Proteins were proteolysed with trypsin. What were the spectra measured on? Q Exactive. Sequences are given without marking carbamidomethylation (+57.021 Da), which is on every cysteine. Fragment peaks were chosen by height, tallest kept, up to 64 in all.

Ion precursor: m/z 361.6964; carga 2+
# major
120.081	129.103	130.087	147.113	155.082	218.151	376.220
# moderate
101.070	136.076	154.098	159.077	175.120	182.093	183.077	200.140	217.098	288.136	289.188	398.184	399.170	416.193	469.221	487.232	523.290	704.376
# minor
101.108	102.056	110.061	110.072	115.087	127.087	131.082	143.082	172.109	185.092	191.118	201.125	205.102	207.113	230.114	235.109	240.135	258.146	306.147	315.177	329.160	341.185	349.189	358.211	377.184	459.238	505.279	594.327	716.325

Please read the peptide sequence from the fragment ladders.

Converting the precursor at m/z 361.6964 (2+) to neutral mass gives 721.378 Da.

y series, read from the C-terminus, beginning at water plus a proton (19.018):
y1 147.113: +128.095 = K
y2 218.151: +71.038 = A
y3 289.188: +71.037 = A
y4 376.220: +87.032 = S
y5 523.290: +147.070 = F
y6 594.327: +71.037 = A
Subtract the last y ion from the whole peptide (MH+): 128.06 = Q

We match the spectrum to QAFSAAK, calculated mass 721.376 Da.

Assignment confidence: 0.99
Annotated peaks:
a1+: 101.070
imm. K: 101.108
internal AA-CO: 115.087
imm. F: 120.081
y1-H2O+: 129.103
y1-NH3+: 130.087
internal SA-CO: 131.082
internal AA: 143.082
y1+: 147.113
internal SA: 159.077
a2+: 172.109
b2-H2O+: 182.093
b2-NH3+: 183.077
y2-H2O+: 200.140
y2-NH3+: 201.125
internal FS-CO: 207.113
internal FS-H2O: 217.098
y2+: 218.151
internal SAA: 230.114
internal FS: 235.109
internal AFS-H2O: 288.136
y3+: 289.188
internal AFS: 306.147
b3-H2O+: 329.160
y4-H2O+: 358.211
y4+: 376.220
internal AFSA: 377.184
b4-H2O+: 416.193
b5-H2O+: 487.232
y5-H2O+: 505.279
y5+: 523.290
y6+: 594.327